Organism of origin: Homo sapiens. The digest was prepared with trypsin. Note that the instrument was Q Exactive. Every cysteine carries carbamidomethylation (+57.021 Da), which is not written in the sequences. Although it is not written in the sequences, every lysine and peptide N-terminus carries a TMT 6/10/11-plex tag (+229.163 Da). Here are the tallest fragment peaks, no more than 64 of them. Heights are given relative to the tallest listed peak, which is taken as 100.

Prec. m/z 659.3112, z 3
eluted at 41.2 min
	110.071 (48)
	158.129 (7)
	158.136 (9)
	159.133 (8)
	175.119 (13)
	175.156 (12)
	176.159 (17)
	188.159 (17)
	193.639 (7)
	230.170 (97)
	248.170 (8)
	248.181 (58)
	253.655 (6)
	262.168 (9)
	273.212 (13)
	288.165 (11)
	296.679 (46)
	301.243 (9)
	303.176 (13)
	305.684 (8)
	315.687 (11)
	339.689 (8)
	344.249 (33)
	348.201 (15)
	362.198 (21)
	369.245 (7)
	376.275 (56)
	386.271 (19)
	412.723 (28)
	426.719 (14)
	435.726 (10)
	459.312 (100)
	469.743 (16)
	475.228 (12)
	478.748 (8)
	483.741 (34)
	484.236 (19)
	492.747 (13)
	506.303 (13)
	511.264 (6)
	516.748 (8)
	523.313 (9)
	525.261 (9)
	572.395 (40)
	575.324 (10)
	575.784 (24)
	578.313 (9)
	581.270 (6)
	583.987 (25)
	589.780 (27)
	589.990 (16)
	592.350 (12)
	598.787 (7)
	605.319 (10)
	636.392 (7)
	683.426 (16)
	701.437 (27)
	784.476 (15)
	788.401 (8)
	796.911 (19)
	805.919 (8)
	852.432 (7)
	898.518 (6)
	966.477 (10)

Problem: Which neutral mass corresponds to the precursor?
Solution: Using (m/z − 1.00728) × 3, the mass is 1974.912 Da.

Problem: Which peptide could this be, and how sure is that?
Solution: RHS(+79.97)MENM(+15.99)ELM(+15.99)K
Estimated probability: 0.99

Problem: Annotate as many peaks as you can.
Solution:
m/z 376.275: y1 +K
m/z 523.313: y2 +M(+15.99)
m/z 636.392: y3 +L
m/z 386.271: b1 +R
m/z 193.639: b1^2
m/z 262.168: b2^2 +H
m/z 459.312: y2-CH4SO
m/z 572.395: y3-CH4SO
m/z 701.437: y4-CH4SO
m/z 506.303: b2-NH3
m/z 253.655: b2-NH3^2
m/z 592.350: b3-H3PO4
m/z 296.679: b3-H3PO4^2
m/z 362.198: b4-H3PO4^2
m/z 852.432: b5-H3PO4
m/z 426.719: b5-H3PO4^2
m/z 966.477: b6-H3PO4
m/z 483.741: b6-H3PO4^2
m/z 110.071: H immonium
m/z 230.170: cleaved tag

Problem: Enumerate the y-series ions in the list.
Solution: y1, y2 and y3.

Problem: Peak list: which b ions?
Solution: b1 and b2.

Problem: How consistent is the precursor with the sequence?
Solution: Calculation gives m/z 659.3117, hence an error of -0.7 ppm.

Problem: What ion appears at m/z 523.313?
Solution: The peak at m/z 523.313 is y2: the last 2 residues (MK), charge 1+.